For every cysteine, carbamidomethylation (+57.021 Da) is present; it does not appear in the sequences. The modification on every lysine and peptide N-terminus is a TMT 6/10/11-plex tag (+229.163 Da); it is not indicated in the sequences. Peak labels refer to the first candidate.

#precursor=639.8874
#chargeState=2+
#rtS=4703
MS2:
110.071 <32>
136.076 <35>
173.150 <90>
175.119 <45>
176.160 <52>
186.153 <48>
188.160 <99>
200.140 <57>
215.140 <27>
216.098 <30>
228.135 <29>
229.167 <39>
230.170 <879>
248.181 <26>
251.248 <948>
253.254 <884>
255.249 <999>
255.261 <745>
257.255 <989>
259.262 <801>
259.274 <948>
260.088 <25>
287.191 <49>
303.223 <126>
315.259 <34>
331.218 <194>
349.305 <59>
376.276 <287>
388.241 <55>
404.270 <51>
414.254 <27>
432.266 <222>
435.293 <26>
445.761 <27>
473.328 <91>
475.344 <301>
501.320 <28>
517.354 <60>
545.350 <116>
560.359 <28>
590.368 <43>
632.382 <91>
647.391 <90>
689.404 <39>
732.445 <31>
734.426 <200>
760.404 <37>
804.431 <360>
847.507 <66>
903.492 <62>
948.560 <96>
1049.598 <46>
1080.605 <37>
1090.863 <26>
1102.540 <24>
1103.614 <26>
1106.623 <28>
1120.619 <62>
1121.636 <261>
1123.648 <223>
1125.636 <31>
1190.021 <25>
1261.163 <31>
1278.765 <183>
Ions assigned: {"y1 +K": 376.28, "y2 +V": 475.34, "y3 +N(deam)": 590.37, "y4 +G": 647.39, "y5 +S": 734.43, "y6 +L": 847.51, "y7 +T": 948.56, "b1 +T": 331.22, "b2 +T": 432.27, "b3 +L": 545.35, "b4 +S": 632.38, "b5 +G": 689.40, "b6 +N(deam)": 804.43, "b7 +V": 903.49, "b2-H2O": 414.25, "a1": 303.22, "a2": 404.27, "a3": 517.35, "precursor": 1278.77, "int(SGN(deam))": 260.09, "cleaved tag": 230.17}
Match: TTLSGN(deam)VK (confidence 99%)
Modifications: deamidation on N6
Elemental formula: C50[13C]8H101N11[15N]2O18
Intensity explained: 30%
Precursor neutral mass: 1277.760 Da

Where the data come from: Biological source: Mytilus galloprovincialis. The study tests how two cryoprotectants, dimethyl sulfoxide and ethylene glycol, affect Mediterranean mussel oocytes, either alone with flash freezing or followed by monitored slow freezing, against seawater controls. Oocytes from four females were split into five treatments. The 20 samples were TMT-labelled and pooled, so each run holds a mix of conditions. The sample: material: oocytes; multiplexed conditions: seawater control, DMSO 1.5 M, ethylene glycol 1.5 M, each cryoprotectant with flash freezing or monitored slow freezing; fraction: 4. The proteins had been digested by trypsin. Which instrument? LTQ Orbitrap Elite.